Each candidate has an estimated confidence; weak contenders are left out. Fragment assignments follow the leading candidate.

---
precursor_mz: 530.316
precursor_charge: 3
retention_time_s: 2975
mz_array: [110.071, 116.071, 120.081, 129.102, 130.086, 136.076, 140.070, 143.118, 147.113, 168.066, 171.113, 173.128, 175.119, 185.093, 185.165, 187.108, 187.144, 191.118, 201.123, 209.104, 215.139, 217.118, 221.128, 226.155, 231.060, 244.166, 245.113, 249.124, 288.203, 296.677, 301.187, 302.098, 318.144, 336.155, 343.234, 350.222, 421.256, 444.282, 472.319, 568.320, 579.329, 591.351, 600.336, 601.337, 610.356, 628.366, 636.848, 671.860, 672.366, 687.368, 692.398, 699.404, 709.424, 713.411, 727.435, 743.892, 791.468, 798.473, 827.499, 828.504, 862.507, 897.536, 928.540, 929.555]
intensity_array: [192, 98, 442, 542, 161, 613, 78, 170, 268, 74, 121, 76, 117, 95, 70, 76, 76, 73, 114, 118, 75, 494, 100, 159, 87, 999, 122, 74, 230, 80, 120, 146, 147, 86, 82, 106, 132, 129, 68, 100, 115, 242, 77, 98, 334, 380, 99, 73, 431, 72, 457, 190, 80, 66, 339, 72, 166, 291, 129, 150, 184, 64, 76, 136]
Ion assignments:
147.113  y1 +K
244.166  y2 +P
444.282  y4 +SI
591.351  y5 +F
692.398  y6 +T
791.468  y7 +V
862.507  y8 +A
343.234  b3 +KLT
628.366  b6 +PTS
727.435  b7 +V
798.473  b8 +A
897.536  b9 +V
129.102  y1-H2O
130.086  y1-NH3
226.155  y2-H2O
610.356  b6-H2O
709.424  b7-H2O
143.118  internal VA-CO
171.113  internal VA
173.128  internal VT-CO
187.108  internal SV
187.144  internal LT-CO
201.123  internal VT
215.139  internal LT
221.128  internal TF-CO
249.124  internal TF
318.144  internal TFS-H2O
336.155  internal TFS
120.081  imm F
Peptide: KLTPTSVAVTFSIPK (confidence 0.99)
Modified residues: none
Chemical formula: C74H125N17O21
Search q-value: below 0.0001
Precursor neutral mass: 1587.926 Da

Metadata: The sample analysed here came from Maribacter sp. MAR_2009_72. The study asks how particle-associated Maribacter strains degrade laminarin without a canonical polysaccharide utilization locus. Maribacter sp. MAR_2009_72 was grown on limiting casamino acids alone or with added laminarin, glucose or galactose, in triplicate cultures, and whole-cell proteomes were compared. Recorded for this sample: strain: MAR_2009_72 (DSM 29384); material: cells; medium: HaHa_100V with 0.3 g/L casamino acids; treatment: galactose; dose: 2 g/L; time: harvest at OD600 0.25. Digestion was done with trypsin. Run on Q Exactive HF, fragmented with HCD.